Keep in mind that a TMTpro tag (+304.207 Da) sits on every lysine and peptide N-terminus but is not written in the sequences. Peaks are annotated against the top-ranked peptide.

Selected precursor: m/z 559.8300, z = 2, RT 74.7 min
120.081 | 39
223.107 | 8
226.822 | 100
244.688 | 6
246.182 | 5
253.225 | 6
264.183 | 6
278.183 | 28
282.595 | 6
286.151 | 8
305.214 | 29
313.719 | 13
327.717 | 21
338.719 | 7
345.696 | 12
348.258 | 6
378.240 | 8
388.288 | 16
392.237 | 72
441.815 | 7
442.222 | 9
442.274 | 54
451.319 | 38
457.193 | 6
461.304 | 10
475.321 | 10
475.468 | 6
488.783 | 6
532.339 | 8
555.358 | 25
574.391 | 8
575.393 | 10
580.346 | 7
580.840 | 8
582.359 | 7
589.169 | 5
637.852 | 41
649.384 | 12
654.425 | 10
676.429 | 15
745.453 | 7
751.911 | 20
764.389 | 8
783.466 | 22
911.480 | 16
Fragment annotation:
- y2, 223.107
- b1, 442.274
- b2, 555.358
- b3, 654.425
- b4, 783.466
- b4(2+), 392.237
- imm F, 120.081
- intact tag, 305.214
Top hit: HLVEIFG
Assignment confidence: good
Modifications: only the fixed ones
Monoisotopic mass: 1117.6456 Da
Precursor mass error: -0.2 ppm
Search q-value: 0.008
Order not fixed by the main ion series: F6-G7

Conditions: The proteins had been digested by trypsin. Instrument | Orbitrap Fusion Lumos.